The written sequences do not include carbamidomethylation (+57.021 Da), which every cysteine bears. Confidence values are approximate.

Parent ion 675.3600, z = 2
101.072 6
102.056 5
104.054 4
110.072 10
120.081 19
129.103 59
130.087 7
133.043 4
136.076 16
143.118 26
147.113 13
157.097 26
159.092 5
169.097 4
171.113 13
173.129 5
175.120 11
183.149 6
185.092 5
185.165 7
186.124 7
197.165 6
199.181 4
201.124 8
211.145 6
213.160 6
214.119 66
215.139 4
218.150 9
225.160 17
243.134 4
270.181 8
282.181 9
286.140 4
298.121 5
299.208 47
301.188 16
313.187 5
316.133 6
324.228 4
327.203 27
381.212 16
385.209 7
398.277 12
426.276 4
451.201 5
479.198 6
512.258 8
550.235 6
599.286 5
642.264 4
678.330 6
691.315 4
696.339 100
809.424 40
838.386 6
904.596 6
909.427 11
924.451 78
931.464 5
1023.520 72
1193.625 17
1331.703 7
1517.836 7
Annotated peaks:
147.113 → y1 +K
218.150 → y2 +A
381.212 → y3 +Y
512.258 → y4 +M
599.286 → y5 +S
696.339 → y6 +P
809.424 → y7 +L
924.451 → y8 +D
1023.520 → y9 +V
1193.625 → y11 +GL
157.097 → b2 +GV
214.119 → b3 +G
327.203 → b4 +L
426.276 → b5 +V
130.087 → y1-NH3
201.124 → y2-NH3
678.330 → y6-H2O
129.103 → a2
186.124 → a3
299.208 → a4
398.277 → a5
143.118 → int. GL-CO
171.113 → int. GL
183.149 → int. LP-CO
185.092 → int. PS
185.165 → int. LV-CO
211.145 → int. LP
213.160 → int. LV
270.181 → int. VGL
298.121 → int. PSM-H2O
316.133 → int. PSM
385.209 → int. GLVD
479.198 → int. PSMY
550.235 → int. PSMYA
104.054 → imm(M)
136.076 → imm(Y)
Best hit: GVGLVDLPSMYAK (secure, 99%)
Modified residues: none; Chemical formula: C61H100N14O18S; Calculated monoisotopic mass: 1348.7061 Da; Intensity explained: 79%; Organism: Trypanosoma brucei; Neutral mass: 1348.705 Da; Residues the ladder does not order: G1-V2

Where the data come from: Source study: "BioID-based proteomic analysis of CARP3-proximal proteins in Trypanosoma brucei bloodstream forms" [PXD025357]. This one is from Trypanosoma brucei. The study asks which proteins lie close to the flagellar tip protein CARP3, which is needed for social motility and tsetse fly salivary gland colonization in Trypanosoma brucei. The digestion used trypsin. The spectra were recorded on Q Exactive. The peak lists were processed by MaxQuant, which moves fragments of known charge to their 1+ m/z.